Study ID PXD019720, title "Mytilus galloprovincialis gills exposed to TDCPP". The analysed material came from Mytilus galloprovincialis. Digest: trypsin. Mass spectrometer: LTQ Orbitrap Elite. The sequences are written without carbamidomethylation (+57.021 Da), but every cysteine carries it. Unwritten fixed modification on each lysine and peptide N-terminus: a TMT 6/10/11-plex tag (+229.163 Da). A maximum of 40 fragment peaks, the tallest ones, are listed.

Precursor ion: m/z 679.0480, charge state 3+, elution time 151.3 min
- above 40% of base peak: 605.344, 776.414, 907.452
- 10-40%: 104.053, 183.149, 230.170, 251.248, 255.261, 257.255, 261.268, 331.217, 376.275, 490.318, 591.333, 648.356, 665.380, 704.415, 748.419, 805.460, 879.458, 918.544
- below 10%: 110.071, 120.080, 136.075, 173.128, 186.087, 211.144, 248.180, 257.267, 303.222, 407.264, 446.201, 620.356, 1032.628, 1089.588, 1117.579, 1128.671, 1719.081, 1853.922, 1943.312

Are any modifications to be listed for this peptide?
None to report.

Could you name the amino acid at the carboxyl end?
Residue: lysine (K).

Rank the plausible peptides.
1. TPYGQMPILTVDNK | almost certain, 99%

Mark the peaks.
104.053 is imm M, 136.075 is imm Y, 183.149 is PI-CO internal, 186.087 is GQ internal, 211.144 is PI internal, 230.170 is tag ion, 303.222 is a1, 331.217 is b1, 376.275 is y1, 446.201 is PYGQ internal, 490.318 is y2, 591.333 is b3, 605.344 is y3, 620.356 is a4, 648.356 is b4, 704.415 is y4, 748.419 is a5, 776.414 is b5, 805.460 is y5, 879.458 is a6, 907.452 is b6, 918.544 is y6, 1128.671 is y8

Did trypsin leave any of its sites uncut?
Count: 0.

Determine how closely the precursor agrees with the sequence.
The calculated m/z is 679.0481, so the error is -0.2 ppm.

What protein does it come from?
Prostaglandin-H2 D-isomerase / glutathione transferase (MGAL_10B084546, A0A8B6DUI6), residues 47 to 60 (shared; other genes: 1).